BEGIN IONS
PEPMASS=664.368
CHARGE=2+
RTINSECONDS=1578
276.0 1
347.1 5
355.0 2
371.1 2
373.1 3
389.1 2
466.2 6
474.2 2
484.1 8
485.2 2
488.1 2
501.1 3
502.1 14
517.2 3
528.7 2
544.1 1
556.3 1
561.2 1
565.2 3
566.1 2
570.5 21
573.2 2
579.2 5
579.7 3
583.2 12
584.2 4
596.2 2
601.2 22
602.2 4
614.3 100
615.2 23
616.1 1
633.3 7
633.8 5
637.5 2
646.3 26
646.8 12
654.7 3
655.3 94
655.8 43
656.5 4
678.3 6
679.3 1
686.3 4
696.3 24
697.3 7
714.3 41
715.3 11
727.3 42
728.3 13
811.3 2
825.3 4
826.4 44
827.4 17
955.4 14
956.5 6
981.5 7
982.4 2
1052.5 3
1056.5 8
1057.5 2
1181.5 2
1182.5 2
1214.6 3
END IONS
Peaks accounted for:
501.1 → y4
614.3 → y5
727.3 → y6
826.4 → y7
502.1 → b5
601.2 → b6
714.3 → b7
1056.5 → b10
371.1 → b4-NH3
484.1 → b5-H2O
583.2 → b6-H2O
696.3 → b7-H2O
474.2 → a5
686.3 → a7
655.3 → precursor-H2O++
602.2 → b6 isotope
615.2 → y5 isotope
715.3 → b7 isotope
728.3 → y6 isotope
1057.5 → b10 isotope
Candidates: {"GARCNVIITQPR": 0.80, "GARCNVIIQTPR": 0.10}
These differ by one swap of neighbours.

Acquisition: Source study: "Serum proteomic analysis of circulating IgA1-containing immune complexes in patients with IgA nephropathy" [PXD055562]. The biological source of the sample is Homo sapiens. The study asks which serum proteins travel with IgA1 in circulating immune complexes in IgA nephropathy. Serum IgA1 from patients and healthy controls was purified and separated by size exclusion chromatography into three molecular forms: immune complexes, polymeric IgA1 and monomeric IgA1. Each form was proteolytically digested and its proteome profiled by LC-MS. Recorded for this sample: material: blood serum; extract: monomeric IgA1 fraction. Cleaved with trypsin. Spectra from LTQ Orbitrap Velos. Fragments were measured at unit resolution, so match them within 0.5 m/z.